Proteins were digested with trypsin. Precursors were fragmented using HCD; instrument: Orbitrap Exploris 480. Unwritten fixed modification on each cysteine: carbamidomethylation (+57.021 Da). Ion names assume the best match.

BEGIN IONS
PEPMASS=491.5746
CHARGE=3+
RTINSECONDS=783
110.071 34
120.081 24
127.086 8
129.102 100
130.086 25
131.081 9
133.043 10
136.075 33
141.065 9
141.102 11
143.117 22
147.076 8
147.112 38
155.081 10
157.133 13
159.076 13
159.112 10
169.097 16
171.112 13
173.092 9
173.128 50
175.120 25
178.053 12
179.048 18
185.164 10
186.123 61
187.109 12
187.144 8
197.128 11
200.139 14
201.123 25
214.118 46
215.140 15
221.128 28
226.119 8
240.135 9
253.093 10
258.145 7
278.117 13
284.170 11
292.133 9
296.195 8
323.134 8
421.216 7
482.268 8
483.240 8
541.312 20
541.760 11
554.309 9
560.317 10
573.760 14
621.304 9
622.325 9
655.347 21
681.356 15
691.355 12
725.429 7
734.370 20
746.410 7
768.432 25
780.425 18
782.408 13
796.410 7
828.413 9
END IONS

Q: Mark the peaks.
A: 175.120 is y1 +R, 560.317 is y5, 691.355 is y6 +M, 828.413 is y7 +H, 573.760 is y10(2+) +GNM[Oxidation], 214.118 is b2 +VN, 541.760 is y10-CH4SO(2+), 186.123 is a2, 110.071 is imm. H

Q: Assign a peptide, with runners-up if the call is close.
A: VNIGNM[Oxidation]HMAEGKR
Confidence: 0.99